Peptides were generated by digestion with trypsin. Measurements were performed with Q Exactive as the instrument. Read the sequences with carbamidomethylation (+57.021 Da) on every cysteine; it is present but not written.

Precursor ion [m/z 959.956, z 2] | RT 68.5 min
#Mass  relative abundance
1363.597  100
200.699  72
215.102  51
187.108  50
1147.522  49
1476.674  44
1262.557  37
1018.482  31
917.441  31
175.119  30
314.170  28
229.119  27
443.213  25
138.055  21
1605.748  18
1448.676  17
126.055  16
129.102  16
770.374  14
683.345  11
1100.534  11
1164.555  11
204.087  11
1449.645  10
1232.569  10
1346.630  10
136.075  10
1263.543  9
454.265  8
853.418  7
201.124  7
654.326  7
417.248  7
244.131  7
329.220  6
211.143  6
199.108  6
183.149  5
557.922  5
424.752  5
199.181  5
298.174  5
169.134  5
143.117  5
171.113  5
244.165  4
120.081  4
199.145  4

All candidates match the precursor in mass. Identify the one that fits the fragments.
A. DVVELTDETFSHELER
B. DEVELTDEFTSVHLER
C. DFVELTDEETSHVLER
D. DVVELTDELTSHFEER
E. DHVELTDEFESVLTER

A
Counting the matched b and y ions gives 14 for A, 3 for B, 2 for C, 10 for D and 1 for E.

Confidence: high
Peak identities:
120.081 immonium F
175.119 y1+
187.108 a2+
199.145 internal-VV
201.124 internal-VE-CO
215.102 b2+
229.119 internal-VE
314.170 b3+
417.248 y3+
443.213 b4+
683.345 y5+
770.374 y6+
917.441 y7+
1018.482 y8+
1147.522 y9+
1262.557 y10+
1363.597 y11+
1476.674 y12+
1605.748 y13+